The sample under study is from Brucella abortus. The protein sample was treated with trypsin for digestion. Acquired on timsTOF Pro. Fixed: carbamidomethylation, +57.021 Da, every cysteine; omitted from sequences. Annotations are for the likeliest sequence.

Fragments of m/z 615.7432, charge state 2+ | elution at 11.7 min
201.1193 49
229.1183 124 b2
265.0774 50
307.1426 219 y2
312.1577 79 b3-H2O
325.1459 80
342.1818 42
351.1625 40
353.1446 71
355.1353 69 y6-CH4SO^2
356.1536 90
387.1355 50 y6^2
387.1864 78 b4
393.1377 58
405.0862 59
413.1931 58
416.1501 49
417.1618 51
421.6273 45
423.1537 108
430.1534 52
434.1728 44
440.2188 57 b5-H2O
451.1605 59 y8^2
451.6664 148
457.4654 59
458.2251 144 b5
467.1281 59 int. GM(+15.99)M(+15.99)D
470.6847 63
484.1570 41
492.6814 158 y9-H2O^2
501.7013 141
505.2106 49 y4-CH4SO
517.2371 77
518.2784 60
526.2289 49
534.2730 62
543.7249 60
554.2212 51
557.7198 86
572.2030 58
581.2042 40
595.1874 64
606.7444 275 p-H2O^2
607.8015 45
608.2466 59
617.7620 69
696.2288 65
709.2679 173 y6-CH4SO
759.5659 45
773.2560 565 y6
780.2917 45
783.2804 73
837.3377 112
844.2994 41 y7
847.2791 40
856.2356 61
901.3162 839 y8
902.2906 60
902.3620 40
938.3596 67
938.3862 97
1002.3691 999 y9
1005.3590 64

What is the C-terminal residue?
That is lysine (K).

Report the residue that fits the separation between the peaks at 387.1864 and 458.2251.
The two peaks differ by 71.0387; this matches alanine (A), residue mass 71.0371.

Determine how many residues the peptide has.
Residue count: 11.

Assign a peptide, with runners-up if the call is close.
DLTGAGM(+15.99)M(+15.99)DCK
How sure: 99%
Other candidates: none close

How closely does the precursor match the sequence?
theoretical_mz=615.7436; error=-0.6 ppm.

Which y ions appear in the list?
y2, y6, y7, y8 and y9.

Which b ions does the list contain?
b2, b4 and b5.